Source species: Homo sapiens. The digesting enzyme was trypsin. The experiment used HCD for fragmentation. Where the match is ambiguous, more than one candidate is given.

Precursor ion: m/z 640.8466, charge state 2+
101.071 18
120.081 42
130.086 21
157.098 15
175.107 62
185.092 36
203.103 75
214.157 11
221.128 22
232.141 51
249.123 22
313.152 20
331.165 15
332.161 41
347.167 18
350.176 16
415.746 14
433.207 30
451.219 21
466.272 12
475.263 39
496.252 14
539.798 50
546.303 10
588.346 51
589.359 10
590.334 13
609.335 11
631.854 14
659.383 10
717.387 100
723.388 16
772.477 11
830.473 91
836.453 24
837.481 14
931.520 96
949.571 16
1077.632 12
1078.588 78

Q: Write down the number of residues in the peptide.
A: It contains 11 residues.

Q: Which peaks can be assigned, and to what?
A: 717.387: y6, 931.520: y8, 830.473: y7, 1078.588: y9, 203.103: b2, 175.107: a2, 588.346: y5, 232.141: y2, 539.798: y9^2, 120.081: immonium F, 332.161: b3-18, 475.263: y4, 185.092: b2-18, 433.207: b4-18, 221.128: internal TF-28, 249.123: internal TF, 451.219: b4, 347.167: y3

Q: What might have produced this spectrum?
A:
* TTFTIEIKDGR: very high, 99%

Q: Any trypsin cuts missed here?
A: Missed cleavages: 1; C-terminal to K8.